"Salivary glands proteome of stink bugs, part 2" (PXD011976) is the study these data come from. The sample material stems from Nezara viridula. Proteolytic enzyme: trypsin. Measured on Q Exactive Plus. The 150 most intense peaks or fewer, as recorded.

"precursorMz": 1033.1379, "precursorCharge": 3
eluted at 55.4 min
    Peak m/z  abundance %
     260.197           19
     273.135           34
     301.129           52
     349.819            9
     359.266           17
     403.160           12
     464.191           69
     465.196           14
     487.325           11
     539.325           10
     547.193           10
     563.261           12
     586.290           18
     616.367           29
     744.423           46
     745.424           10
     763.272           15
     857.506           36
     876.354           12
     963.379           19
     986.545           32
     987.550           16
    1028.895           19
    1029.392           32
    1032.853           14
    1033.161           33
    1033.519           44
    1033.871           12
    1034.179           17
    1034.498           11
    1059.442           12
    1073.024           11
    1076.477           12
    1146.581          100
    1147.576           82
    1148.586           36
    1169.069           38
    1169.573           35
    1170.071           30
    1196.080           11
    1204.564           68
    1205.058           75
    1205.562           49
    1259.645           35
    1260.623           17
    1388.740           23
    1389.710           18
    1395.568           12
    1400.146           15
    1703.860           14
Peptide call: AGSGNC[+57.0215]TDLSLTSMGQEEIC[+57.0215]ELQEQVIK [secure]
Modified residues: carbamidomethylation on C6 and carbamidomethylation on C20 | Calculated monoisotopic mass: 3096.4050 Da | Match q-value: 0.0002 | Observed mass: 3096.392 Da | Residues the ladder does not order: A1-C6, T7-D8, T12-M14, G15-E18, I27-K28
Peak labels: y2 +IK 260.20, y3 +V 359.27, y4 +Q 487.33, y5 +E 616.37, y6 +Q 744.42, y7 +L 857.51, y8 +E 986.55, y9 +C[+57.0215] 1146.58, y10 +I 1259.65, b6 547.19, b8 +TD 763.27, b9 +L 876.35, b10 +S 963.38, b11 +L 1076.48, b14 +TSM 1395.57, b11-17 1059.44, y6+i 745.42, y8+i 987.55, y9+i 1147.58, y9+2i 1148.59